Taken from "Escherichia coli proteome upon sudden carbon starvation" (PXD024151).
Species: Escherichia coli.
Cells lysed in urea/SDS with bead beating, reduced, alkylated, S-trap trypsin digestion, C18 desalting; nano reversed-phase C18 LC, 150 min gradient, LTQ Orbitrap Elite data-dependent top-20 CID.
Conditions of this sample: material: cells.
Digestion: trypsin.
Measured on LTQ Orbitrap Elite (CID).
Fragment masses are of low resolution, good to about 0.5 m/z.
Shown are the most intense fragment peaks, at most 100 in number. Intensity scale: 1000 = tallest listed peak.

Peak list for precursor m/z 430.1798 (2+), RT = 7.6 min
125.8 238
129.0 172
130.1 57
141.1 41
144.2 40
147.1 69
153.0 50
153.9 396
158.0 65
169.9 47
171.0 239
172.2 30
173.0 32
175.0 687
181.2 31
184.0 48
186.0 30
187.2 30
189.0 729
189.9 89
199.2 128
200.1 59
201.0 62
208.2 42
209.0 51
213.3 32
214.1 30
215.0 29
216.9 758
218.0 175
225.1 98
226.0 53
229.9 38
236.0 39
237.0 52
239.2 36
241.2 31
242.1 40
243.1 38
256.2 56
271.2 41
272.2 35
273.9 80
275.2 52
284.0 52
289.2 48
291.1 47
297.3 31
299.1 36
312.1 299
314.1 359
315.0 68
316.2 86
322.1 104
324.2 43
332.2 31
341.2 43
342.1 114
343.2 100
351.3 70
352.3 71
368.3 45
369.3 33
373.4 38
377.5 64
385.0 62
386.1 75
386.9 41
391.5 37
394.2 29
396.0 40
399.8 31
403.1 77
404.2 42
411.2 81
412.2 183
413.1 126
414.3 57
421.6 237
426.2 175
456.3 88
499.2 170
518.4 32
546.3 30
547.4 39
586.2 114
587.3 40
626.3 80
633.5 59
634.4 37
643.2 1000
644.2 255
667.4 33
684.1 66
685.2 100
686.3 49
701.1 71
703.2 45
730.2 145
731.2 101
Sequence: SEGC[Carbamidomethyl]NHR (very high, 99%)
Formula: C31H50N14O13S
Intensity explained: 41%
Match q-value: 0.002
From protein: Ribosomal protein uS12 methylthiotransferase RimO (rimO, P0AEI5)
Residues: 147-153
Taxon: Escherichia coli
Measured neutral mass: 858.345 Da
Stretches of unproven order: S1-E2
Peak annotations: 158.0 y(1)-NH3, 175.0 y(1), 189.0 a(2), 216.9 b(2), 312.1 y(2), 322.1 y(5)^2, 426.2 y(3), 586.2 y(4), 587.3 y(4) isotope, 643.2 y(5), 644.2 y(5) isotope, 685.2 b(6), 686.3 b(6) isotope